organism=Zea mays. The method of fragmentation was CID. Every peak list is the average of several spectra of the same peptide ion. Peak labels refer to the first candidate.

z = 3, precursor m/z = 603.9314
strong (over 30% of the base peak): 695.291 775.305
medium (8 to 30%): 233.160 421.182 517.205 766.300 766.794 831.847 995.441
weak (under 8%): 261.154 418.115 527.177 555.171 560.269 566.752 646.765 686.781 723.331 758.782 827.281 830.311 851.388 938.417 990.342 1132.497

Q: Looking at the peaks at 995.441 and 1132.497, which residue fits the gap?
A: Peak-to-peak difference 137.056; matches histidine (H), residue mass 137.059.

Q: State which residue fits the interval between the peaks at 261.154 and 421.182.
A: The step is 160.028; cysteine (C) with carbamidomethylation has residue mass 160.031 and matches it.

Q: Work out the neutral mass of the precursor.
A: The m/z less the proton mass (1.00728), all multiplied by 3, is 1808.772 Da.

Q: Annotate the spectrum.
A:
* 560.269 = y5
* 723.331 = y6 +Y
* 851.388 = y7 +Q
* 938.417 = y8 +S
* 995.441 = y9 +G
* 1132.497 = y10 +H
* 566.752 = y10++
* 646.765 = y11++ +C[Carbamidomethyl]
* 695.291 = y12++ +P
* 775.305 = y13++ +C[Carbamidomethyl]
* 517.205 = y13+++
* 831.847 = y14++ +I
* 261.154 = b2 +FI
* 421.182 = b3 +C[Carbamidomethyl]
* 686.781 = y12-NH3++
* 766.300 = y13-H2O++
* 766.794 = y13-NH3++
* 233.160 = a2
* 418.115 = C[Carbamidomethyl]PC[Carbamidomethyl] internal
* 555.171 = C[Carbamidomethyl]PC[Carbamidomethyl]H internal

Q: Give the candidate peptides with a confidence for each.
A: FIC[Carbamidomethyl]PC[Carbamidomethyl]HGSQYNNQGK [confident]